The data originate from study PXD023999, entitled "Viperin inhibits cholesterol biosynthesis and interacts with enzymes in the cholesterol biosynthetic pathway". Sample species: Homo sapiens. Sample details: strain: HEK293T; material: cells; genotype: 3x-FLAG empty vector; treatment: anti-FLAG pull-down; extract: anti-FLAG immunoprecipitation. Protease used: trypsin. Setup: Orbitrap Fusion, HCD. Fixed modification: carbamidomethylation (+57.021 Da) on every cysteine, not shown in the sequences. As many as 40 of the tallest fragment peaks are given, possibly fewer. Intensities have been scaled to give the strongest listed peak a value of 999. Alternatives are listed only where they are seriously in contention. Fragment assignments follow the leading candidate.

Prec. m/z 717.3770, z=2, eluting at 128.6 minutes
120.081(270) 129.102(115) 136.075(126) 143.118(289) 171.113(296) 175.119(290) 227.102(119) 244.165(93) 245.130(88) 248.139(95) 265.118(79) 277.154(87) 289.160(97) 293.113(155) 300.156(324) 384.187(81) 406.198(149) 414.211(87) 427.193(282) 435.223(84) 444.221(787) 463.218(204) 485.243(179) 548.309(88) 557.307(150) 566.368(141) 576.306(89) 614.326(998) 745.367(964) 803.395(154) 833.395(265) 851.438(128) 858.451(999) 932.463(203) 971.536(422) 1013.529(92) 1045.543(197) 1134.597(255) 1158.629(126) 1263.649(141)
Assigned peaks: 175.119 (y(1) +R); 444.221 (y(4) +PGD); 557.307 (y(5) +I); 614.326 (y(6) +G); 745.367 (y(7) +M); 858.451 (y(8) +L); 971.536 (y(9) +L); 1134.597 (y(10) +Y); 1263.649 (y(11) +E); 171.113 (b(2) +AV); 300.156 (b(3) +E); 463.218 (b(4) +Y); 576.306 (b(5) +L); 427.193 (y(4)-NH3); 143.118 (a(2)); 435.223 (a(4)); 548.309 (a(5)); 265.118 (int. EY-CO); 277.154 (int. YL); 293.113 (int. EY); 406.198 (int. EYL); 136.075 (immonium Y)
Best hit: AVEYLLMGIPGDR
Match probability: 0.99
Modified residues: none | Elemental formula: C64H104N16O19S | Calculated mass: 1432.7384 Da | Precursor mass error: +0.7 ppm | Precursor neutral mass: 1432.739 Da